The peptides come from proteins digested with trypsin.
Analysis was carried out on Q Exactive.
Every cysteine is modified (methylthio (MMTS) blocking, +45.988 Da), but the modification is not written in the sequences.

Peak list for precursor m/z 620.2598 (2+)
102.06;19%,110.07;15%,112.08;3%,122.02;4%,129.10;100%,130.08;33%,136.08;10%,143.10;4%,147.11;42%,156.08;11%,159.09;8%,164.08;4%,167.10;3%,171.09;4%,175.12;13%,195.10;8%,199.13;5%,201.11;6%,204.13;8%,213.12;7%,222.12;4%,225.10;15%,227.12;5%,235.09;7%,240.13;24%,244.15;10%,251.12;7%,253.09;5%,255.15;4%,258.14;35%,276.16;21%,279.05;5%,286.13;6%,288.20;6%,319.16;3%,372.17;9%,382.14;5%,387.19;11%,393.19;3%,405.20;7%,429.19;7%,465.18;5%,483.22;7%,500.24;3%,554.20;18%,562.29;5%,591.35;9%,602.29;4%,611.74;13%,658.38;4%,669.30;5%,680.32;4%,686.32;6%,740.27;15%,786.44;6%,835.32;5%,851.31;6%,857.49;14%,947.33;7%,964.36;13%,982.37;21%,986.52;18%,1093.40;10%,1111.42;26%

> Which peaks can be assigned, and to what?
{"y(1) +K": 147.11, "y(2) +E": 276.16, "y(3) +E": 405.20, "y(4) +C": 554.20, "y(5) +W": 740.27, "y(7) +NQ": 982.37, "y(8) +E": 1111.42, "b(2) +KE": 258.14, "b(4) +NQ": 500.24, "b(5) +W": 686.32, "b(6) +C": 835.32, "b(7) +E": 964.36, "b(8) +E": 1093.40, "y(1)-H2O": 129.10, "y(3)-H2O": 387.19, "y(6)-NH3": 851.31, "b(2)-H2O": 240.13, "b(4)-NH3": 483.22, "b(5)-NH3": 669.30, "b(7)-NH3": 947.33, "p-NH3++": 611.74, "internal CE": 279.05, "internal NQW": 429.19, "imm(W)": 159.09}

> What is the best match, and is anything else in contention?
KENQWCEEK [0.99]

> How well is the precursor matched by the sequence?
The computed m/z is 620.2603; the error is therefore -0.8 ppm.

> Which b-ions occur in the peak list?
b2, b4, b5, b6, b7 and b8.

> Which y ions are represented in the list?
y1, y2, y3, y4, y5, y7 and y8.

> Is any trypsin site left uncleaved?
1, after K1.